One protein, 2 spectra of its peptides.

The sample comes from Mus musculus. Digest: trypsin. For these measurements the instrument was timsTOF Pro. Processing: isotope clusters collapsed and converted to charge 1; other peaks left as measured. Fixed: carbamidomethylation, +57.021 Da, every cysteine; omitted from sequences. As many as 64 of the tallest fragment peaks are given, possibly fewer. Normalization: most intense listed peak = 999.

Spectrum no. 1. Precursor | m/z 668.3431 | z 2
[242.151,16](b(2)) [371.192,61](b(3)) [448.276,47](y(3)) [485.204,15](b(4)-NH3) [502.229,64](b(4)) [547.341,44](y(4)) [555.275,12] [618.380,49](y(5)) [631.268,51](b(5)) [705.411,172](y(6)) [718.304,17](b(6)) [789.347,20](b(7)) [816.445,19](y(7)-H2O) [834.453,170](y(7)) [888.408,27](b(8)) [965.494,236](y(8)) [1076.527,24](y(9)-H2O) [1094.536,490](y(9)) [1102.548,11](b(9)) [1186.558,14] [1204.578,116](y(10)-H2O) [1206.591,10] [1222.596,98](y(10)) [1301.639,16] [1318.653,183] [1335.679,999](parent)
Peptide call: LQEMESAVK[hydroxyisobutyryl]SK
Certainty: highly likely

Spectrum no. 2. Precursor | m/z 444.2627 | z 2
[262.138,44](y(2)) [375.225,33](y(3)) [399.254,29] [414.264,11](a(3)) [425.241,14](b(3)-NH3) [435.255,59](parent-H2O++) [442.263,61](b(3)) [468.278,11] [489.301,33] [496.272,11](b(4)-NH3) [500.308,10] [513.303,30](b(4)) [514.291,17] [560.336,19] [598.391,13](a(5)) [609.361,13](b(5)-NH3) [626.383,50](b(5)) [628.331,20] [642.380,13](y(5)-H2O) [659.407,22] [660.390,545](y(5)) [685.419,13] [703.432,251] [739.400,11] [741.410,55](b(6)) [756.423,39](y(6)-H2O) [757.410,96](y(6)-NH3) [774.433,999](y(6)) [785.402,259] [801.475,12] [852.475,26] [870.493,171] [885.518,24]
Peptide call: INK[hydroxyisobutyryl]ALDK
Certainty: highly likely

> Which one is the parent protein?
Myosin-9 (Myh9, Q8VDD5).